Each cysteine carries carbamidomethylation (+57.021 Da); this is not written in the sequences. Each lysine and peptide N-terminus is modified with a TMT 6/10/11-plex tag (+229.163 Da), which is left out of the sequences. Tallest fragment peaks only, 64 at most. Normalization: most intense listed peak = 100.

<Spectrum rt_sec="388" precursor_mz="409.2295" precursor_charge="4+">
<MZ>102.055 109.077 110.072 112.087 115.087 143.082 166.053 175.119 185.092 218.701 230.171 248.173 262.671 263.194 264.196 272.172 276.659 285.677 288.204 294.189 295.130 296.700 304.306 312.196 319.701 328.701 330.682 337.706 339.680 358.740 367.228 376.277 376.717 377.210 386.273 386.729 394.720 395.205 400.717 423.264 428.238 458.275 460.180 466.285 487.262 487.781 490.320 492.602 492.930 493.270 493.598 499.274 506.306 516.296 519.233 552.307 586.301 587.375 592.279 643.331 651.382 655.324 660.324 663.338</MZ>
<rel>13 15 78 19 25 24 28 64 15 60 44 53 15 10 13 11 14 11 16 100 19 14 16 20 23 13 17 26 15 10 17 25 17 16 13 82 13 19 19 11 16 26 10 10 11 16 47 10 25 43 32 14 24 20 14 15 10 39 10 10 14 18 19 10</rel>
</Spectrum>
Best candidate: KEEEGSANRR - 90%
Calculated mass: 1632.8949 Da
Backbone bonds with an ion: 5 of 9
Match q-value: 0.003
From protein: Chromogranin-A (Chga, P10354)
Location: 428-437
Species: Rattus norvegicus
Fragment ions: 102.055 [immonium E]; 112.087 [immonium R-NH3]; 175.119 [y(1)]; 230.171 [tag ion]; 330.682 [y(6)^2]; 358.740 [b(2)^2]; 395.205 [y(7)^2]; 423.264 [b(3)^2]; 428.238 [y(3)-NH3]; 487.262 [b(9)^3]; 487.781 [b(4)^2]; 499.274 [y(4)-NH3]; 516.296 [y(4)]; 586.301 [y(5)-NH3]; 643.331 [y(6)-NH3]

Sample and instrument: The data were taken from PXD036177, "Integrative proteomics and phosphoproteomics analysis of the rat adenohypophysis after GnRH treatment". Sample species: Rattus norvegicus. Recorded for this sample: material: adenohypophysis; multiplexed conditions: negative control and GnRH (gonadorelin) treated. Proteins were subjected to digestion with trypsin. Fragmentation: HCD; instrument: Q Exactive HF.